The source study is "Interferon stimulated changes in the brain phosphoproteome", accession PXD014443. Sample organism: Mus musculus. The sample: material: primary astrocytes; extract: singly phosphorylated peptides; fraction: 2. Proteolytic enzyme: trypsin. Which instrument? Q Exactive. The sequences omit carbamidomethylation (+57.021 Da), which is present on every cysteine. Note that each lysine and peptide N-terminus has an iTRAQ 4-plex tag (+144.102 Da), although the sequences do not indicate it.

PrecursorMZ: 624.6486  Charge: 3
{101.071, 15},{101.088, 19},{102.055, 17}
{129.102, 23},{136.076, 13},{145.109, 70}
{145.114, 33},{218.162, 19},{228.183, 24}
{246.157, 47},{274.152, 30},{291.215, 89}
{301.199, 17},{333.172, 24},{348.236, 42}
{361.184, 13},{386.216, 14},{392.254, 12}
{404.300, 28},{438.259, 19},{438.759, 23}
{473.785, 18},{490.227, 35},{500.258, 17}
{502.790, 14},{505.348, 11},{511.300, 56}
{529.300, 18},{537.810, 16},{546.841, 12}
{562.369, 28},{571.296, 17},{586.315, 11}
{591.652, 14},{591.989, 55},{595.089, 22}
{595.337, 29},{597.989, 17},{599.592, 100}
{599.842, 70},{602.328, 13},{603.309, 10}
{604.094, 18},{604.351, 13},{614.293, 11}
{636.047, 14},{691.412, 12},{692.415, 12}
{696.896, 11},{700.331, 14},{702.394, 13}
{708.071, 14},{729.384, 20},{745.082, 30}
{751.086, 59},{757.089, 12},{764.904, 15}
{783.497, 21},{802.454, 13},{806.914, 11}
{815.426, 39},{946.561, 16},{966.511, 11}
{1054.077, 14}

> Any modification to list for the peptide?
Yes. To report: phosphorylation on S3.

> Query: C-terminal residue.
Lysine, symbol K.

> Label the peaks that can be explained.
291.215: y1 +K, 348.236: y2 +G, 511.300: y3 +Y, 783.497: y4 +K, 392.254: y4 2+, 946.561: y5 +Y, 473.785: y5 2+, 537.810: y6 2+ +Q, 246.157: b1 +T, 529.300: y6-NH3 2+, 729.384: y10-H3PO4 2+, 764.904: y11-H3PO4 2+, 386.216: b3-H3PO4, 500.258: b4-H3PO4, 571.296: b5-H3PO4, 218.162: a1, 591.989: parent-H3PO4 3+, 101.071: imm Q, 102.055: imm E, 136.076: imm Y, 145.109: cleaved tag

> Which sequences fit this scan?
1. TAS[Phospho]NAEQYKYGK (very high)